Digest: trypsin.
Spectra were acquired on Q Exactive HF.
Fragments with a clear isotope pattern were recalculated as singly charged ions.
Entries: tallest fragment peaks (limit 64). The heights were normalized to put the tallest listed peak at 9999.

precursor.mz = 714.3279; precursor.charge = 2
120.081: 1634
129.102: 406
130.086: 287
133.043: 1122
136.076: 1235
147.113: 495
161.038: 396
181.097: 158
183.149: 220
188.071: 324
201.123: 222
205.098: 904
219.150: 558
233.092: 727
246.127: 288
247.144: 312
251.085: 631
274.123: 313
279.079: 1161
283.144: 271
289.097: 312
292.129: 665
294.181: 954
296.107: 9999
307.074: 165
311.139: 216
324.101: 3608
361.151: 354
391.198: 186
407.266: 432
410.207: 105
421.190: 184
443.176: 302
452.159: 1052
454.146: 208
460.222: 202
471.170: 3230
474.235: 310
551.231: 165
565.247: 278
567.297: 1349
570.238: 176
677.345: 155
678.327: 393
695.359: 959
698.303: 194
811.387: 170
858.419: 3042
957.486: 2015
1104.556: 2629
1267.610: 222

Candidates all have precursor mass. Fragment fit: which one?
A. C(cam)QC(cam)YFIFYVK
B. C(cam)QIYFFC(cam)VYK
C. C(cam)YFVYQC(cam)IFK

Chosen: C (C(cam)YFVYQC(cam)IFK). The b and y ions that match come to 3 for A, 4 for B and 12 for C.

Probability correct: 99%
Assignments:
* 147.11 = y1+
* 294.18 = y2+
* 407.27 = y3+
* 567.30 = y4+
* 695.36 = y5+
* 858.42 = y6+
* 957.49 = y7+
* 1104.56 = y8+
* 1267.61 = y9+
* 324.10 = b2+
* 471.17 = b3+
* 570.24 = b4+
* 129.10 = y1-H2O+
* 130.09 = y1-NH3+
* 678.33 = y5-NH3+
* 133.04 = a1+
* 296.11 = a2+
* 443.18 = a3+
* 219.15 = int(FV-CO)
* 246.13 = int(C(cam)I-CO)
* 247.14 = int(FV)
* 274.12 = int(C(cam)I)
* 283.14 = int(YF-CO)
* 289.10 = int(QC(cam))
* 292.13 = int(YQ)
* 311.14 = int(YF)
* 391.20 = int(VYQ)
* 410.21 = int(YFV)
* 421.19 = int(C(cam)IF)
* 452.16 = int(YQC(cam))
* 551.23 = int(VYQC(cam))
* 565.25 = int(YQC(cam)I)
* 120.08 = F immonium
* 136.08 = Y immonium